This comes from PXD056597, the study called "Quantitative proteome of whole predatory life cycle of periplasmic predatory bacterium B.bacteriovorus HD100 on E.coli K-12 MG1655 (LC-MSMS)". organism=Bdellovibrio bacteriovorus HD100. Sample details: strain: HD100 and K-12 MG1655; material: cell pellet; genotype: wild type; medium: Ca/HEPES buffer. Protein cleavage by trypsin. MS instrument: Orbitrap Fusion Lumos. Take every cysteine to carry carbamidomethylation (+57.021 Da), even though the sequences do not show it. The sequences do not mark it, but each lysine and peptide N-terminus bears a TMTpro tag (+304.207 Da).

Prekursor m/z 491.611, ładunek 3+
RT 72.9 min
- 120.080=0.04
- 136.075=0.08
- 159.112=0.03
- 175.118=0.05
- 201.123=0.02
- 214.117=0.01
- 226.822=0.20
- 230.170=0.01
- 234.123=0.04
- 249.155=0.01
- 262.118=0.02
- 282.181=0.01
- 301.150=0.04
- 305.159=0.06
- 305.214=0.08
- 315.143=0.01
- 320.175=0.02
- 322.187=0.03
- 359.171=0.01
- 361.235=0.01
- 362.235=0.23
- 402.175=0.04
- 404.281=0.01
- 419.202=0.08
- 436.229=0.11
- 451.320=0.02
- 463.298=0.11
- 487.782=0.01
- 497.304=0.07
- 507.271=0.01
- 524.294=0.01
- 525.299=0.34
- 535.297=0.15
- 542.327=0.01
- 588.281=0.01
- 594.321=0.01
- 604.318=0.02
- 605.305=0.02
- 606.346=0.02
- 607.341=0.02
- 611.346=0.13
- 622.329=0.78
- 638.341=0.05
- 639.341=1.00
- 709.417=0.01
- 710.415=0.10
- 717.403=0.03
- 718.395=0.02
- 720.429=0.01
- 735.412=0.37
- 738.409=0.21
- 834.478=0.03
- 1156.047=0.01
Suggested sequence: GYNVLSVNFR (high, 99%)
Calculated mass: 1471.8108 Da | Intensity explained: 85% | Backbone bonds with an ion: 9 of 9 | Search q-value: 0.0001 | From protein: Dipeptidyl anminopeptidase (Bd2519, Q6MK90) | Position in protein: 436-445 | Taxon: Bdellovibrio bacteriovorus | Neutral mass: 1471.811 Da | Order taken from the database: none
Annotation: 120.08 -> immonium F | 136.08 -> immonium Y | 175.12 -> y1 | 201.12 -> int LS | 214.12 -> int NV | 234.12 -> int NF-CO | 262.12 -> int NF | 301.15 -> int SVN | 305.16 -> y2-NH3 | 305.21 -> whole tag | 322.19 -> y2 | 362.24 -> b1 | 419.20 -> y3-NH3 | 436.23 -> y3 | 497.30 -> a2 | 525.30 -> b2 | 535.30 -> y4 | 604.32 -> y5-H2O | 605.31 -> y5-NH3 | 611.35 -> a3 | 622.33 -> y5 | 639.34 -> b3 | 710.42 -> a4 | 717.40 -> y6-H2O | 735.41 -> y6 | 738.41 -> b4 | 834.48 -> y7